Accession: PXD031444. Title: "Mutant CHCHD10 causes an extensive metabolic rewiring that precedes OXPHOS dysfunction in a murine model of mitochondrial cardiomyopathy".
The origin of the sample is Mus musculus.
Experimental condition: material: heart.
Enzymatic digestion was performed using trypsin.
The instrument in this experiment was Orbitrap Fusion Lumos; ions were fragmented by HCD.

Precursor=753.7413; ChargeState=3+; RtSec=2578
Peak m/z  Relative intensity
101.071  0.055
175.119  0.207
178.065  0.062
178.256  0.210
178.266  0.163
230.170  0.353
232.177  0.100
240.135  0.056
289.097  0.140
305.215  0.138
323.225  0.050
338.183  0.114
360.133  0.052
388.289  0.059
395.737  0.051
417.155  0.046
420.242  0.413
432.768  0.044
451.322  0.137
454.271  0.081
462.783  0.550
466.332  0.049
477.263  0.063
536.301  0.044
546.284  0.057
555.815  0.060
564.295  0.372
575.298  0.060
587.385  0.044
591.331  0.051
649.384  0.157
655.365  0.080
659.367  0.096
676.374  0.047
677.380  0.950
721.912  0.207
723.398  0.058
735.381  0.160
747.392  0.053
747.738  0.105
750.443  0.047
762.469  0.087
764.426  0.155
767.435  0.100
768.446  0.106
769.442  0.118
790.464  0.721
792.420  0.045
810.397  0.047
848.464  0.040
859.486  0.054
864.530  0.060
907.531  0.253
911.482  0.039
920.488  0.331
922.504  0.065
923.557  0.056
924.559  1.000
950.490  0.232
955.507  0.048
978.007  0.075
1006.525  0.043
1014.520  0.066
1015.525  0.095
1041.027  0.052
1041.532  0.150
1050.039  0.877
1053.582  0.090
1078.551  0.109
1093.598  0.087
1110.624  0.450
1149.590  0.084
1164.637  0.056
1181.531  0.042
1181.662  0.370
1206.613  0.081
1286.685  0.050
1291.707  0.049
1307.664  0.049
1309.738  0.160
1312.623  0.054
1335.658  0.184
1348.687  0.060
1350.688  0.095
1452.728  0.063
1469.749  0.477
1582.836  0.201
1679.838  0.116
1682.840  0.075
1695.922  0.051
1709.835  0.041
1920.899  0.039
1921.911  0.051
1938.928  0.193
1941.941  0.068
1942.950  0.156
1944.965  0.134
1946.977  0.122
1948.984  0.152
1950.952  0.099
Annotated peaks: {"y1": 175.12, "y2": 338.18, "y5": 924.56, "y5^2+": 462.78, "y7": 1110.62, "y7^2+": 555.82, "y8": 1181.66, "y8^2+": 591.33, "y9^2+": 655.37, "y10": 1469.75, "y10^2+": 735.38, "y11": 1582.84, "y12": 1695.92, "y12^2+": 848.46, "y14^2+": 920.49, "b1": 420.24, "b2": 477.26, "b3": 564.30, "b4": 677.38, "b5": 790.46, "b6": 950.49, "b7": 1078.55, "b8": 1149.59, "b9": 1206.61, "b10": 1335.66, "y5-17": 907.53, "y5-17^2+": 454.27, "y7-17": 1093.60, "y8-17": 1164.64, "y9-18": 1291.71, "y10-17": 1452.73, "y14-18^2+": 911.48, "b3-18": 546.28, "b4-18": 659.37, "a3": 536.30, "a4": 649.38, "a5": 762.47, "a6": 922.50, "a10": 1307.66, "precursor-18^3+": 747.74, "internal-C[Carbamidomethyl]Q": 289.10, "internal-C[Carbamidomethyl]QA": 360.13, "internal-C[Carbamidomethyl]QAG": 417.16, "internal-PGK[TMTpro]": 587.39, "internal-PGK[TMTpro]Y": 750.44, "Imm-Q": 101.07, "whole tag": 305.22}
Proposed sequence: [TMTpro]-DGSLIC[Carbamidomethyl]QAGEPGK[TMTpro]YR
Posterior probability: 0.99
Precursor error: +2.0 ppm
Share of listed intensity explained: 62%
Bond coverage: 12 of 14
From protein: Myomesin 2 (Myom2, Q14BI5)
Order not fixed by the main ion series: P11-K13